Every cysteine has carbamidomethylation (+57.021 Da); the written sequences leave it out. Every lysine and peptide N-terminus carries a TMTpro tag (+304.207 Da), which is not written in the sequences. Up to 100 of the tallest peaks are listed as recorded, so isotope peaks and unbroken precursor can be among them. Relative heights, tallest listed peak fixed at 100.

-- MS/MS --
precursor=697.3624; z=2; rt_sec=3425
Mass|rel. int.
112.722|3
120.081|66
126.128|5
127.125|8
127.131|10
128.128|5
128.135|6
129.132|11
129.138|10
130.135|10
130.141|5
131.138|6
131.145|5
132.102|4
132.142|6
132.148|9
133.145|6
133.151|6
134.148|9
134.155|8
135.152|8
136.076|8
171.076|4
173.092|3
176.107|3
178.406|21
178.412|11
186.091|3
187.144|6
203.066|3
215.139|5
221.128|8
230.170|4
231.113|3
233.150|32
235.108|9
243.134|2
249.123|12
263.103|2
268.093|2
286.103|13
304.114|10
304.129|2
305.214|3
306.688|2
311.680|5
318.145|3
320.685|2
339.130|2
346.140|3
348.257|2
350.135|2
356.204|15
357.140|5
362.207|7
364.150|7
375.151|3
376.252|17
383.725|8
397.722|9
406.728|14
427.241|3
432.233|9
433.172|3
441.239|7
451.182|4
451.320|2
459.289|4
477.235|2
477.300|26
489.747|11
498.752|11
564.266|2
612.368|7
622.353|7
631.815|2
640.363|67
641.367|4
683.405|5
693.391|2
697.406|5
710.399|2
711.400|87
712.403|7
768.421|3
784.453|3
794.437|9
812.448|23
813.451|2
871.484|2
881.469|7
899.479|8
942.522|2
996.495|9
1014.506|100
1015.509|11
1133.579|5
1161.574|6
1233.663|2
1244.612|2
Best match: ATYATSDFTL
Posterior probability: 99%
Modifications: only the fixed ones; Precursor mass error: +0.4 ppm; Protein match: Protease 1 (P15636); Neutral mass: 1392.710 Da; Cleavage: one end was not made by the enzyme; Residues the ladder does not order: T9-L10
Annotation: 1014.506 -> b7+ | 711.400 -> b4+ | 640.363 -> b3+ | 120.081 -> Imm-F | 233.150 -> y2+ | 477.300 -> b2+ | 812.448 -> b5+ | 376.252 -> b1+ | 286.103 -> internal-TSD-H2O | 249.123 -> internal-FT | 1015.509 -> b7+ isotope | 129.132 -> reporter | 130.135 -> reporter | 129.138 -> reporter | 127.131 -> reporter | 304.114 -> internal-TSD | 235.108 -> internal-YA | 794.437 -> b5-H2O+ | 132.148 -> reporter | 134.148 -> reporter | 996.495 -> b7-H2O+ | 127.125 -> reporter | 221.128 -> internal-FT-CO | 134.155 -> reporter | 899.479 -> b6+ | 135.152 -> reporter | 136.076 -> Imm-Y | 362.207 -> y3-H2O+ | 712.403 -> b4+ isotope | 622.353 -> b3-H2O+ | 612.368 -> a3+ | 881.469 -> b6-H2O+ | 364.150 -> internal-DFT | 133.145 -> reporter | 128.135 -> reporter | 133.151 -> reporter | 1161.574 -> b8+ | 132.142 -> reporter | 131.138 -> reporter | 215.139 -> y2-H2O+ | 126.128 -> reporter | 683.405 -> a4+ | 1133.579 -> a8+ | 130.141 -> reporter | 131.145 -> reporter | 128.128 -> reporter | 451.182 -> internal-TSDF | 459.289 -> b2-H2O+ | 641.367 -> b3+ isotope | 784.453 -> a5+ | 305.214 -> cleaved tag | 346.140 -> internal-DFT-H2O | 173.092 -> internal-AT | 203.066 -> internal-SD | 231.113 -> internal-FT-H2O | 375.151 -> internal-ATSD | 263.103 -> internal-DF | 350.135 -> internal-SDF | 871.484 -> a6+ | 477.235 -> y4-H2O+ | 1244.612 -> b9-H2O+ | 813.451 -> b5+ isotope | 348.257 -> a1+ | 693.391 -> b4-H2O+ | 564.266 -> y5-H2O+

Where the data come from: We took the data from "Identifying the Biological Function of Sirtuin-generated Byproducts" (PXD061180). The sample originates from Homo sapiens. Conditions of this sample: strain: HCT116; material: cell lysate; extract: soluble fraction after 48-58 °C heat gradient; multiplexed treatments: water control, O-acetyl-ADP-ribose, ADP-ribose, nicotinamide, NAD, AMP (1 mM each). The digesting enzyme was trypsin. Instrument: Orbitrap Fusion Lumos (fragmentation by HCD).